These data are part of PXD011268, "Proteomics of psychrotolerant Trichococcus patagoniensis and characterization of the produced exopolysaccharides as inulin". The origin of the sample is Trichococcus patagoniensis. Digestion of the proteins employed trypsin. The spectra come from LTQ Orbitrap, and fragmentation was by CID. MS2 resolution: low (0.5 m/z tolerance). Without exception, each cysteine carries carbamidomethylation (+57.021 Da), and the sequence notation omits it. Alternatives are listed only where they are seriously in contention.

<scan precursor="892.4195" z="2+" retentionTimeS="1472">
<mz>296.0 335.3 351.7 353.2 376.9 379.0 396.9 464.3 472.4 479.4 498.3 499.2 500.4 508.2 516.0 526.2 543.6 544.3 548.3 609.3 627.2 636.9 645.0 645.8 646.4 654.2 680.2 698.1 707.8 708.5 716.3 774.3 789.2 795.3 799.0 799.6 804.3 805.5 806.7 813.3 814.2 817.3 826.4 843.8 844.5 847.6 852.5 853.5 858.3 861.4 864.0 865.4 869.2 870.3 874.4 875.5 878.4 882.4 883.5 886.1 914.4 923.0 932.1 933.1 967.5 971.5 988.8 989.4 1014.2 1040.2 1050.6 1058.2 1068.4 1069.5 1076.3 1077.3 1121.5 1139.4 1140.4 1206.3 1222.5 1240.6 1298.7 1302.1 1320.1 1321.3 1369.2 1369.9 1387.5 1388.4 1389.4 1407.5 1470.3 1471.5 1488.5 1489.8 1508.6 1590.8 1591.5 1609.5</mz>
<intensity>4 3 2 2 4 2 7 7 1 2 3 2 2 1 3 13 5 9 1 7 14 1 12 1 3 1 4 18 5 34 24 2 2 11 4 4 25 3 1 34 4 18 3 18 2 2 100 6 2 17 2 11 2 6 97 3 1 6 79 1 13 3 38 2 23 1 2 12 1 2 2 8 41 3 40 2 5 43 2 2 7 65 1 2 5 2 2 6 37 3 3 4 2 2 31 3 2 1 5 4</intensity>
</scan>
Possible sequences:
1) GTHTFTATDGSPFSTTR (99%)
PTMs: none | Formula: C76H114N22O28 | Theoretical neutral mass: 1782.8173 Da | Order not shown by the fragments: G1-T2, P12-F13
Ion assignments: 852.5 -> y(8); 883.5 -> prec-H2O²⁺; 1240.6 -> y(12); 1139.4 -> y(11); 1068.4 -> y(10); 1076.3 -> b(11); 932.1 -> b(9); 1387.5 -> y(13); 708.5 -> y(6); 813.3 -> y(15)²⁺; 1488.5 -> y(14); 804.3 -> y(15)-H2O²⁺; 716.3 -> b(7); 967.5 -> y(9); 817.3 -> b(8); 698.1 -> b(7)-H2O; 627.2 -> b(6)-H2O; 526.2 -> b(5)-H2O; 914.4 -> b(9)-H2O; 645.0 -> b(6); 989.4 -> b(10); 795.3 -> y(7); 544.3 -> b(5); 1058.2 -> b(11)-H2O; 396.9 -> b(4); 1222.5 -> y(12)-H2O; 464.3 -> y(4); 853.5 -> y(8) M+1; 1121.5 -> y(11)-H2O; 1591.5 -> b(16)-H2O; 296.0 -> b(3); 1609.5 -> b(16); 1407.5 -> b(14); 1388.4 -> y(13) M+1; 1069.5 -> y(10) M+1; 1077.3 -> b(11) M+1; 379.0 -> b(4)-H2O; 933.1 -> b(9) M+1; 1508.6 -> b(15); 1140.4 -> y(11) M+1